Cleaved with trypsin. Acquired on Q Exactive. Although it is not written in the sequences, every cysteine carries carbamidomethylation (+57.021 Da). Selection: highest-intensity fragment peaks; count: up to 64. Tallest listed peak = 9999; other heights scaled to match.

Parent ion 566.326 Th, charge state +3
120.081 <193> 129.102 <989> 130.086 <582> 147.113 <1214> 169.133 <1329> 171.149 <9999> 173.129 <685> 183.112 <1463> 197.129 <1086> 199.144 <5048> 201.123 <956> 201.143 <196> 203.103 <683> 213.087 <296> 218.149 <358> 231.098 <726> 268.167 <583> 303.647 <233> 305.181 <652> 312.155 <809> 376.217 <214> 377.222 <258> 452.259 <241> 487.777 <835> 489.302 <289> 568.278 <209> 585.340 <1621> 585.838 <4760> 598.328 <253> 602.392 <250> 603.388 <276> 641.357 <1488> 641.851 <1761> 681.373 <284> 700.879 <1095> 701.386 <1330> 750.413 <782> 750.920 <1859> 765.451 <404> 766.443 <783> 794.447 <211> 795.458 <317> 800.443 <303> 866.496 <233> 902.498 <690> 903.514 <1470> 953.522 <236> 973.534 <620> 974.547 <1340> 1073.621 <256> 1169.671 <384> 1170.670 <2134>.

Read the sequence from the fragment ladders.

Precursor m/z = 566.326, charge = 3+, neutral mass = 1695.956 Da.

y ions: C-terminus first, starting mass water plus a proton (19.018):
y1 147.113: +128.095 = K
y2 218.149: +71.036 = A
y3 305.181: +87.032 = S
y4 376.217: +71.036 = A
y5 489.302: +113.085 = L/I
y6 602.392: +113.090 = L/I
y7 765.451: +163.059 = Y
y8 902.498: +137.047 = H
y9 973.534: +71.036 = A
y11 1169.671: +196.137 = possibly P + V (order not shown)
Last y -> MH+ (whole peptide): 527.29 = a stretch of undetermined residues

The b ladder begins at 1.007 (a proton) and is read from the N-terminus:
b2 199.144: +198.137 = maybe V + V
b ion 795.458: +596.314 = a stretch of undetermined residues

Joining the ladders at b 199.144 and y 1169.671: 329.16 = a stretch of undetermined residues

Sequence with mass gaps: [gap 198.137][gap 329.16][gap 196.137]AHYLLASAK. I and L are not distinguished.

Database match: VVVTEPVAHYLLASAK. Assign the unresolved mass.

198.137 Da is VV, whose residues add up to 198.137.
329.16 Da is VTE, whose residues add up to 329.159.
196.137 Da is PV, whose residues add up to 196.121.
Calculated mass 1695.956 Da; observed 1695.956 Da.

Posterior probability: 0.99
Peak assignments:
129.102	y1-H2O
130.086	y1-NH3
147.113	y1
169.133	int PV-CO
171.149	a2
197.129	int PV
199.144	b2
201.123	y2-NH3
203.103	int TE-CO
213.087	int TE-H2O
218.149	y2
231.098	int TE
268.167	int PVA
305.181	y3
376.217	y4
489.302	y5
585.340	y11²⁺
602.392	y6
641.357	y12-NH3²⁺
681.373	int PVAHYL
765.451	y7
795.458	b8
902.498	y8
973.534	y9
1169.671	y11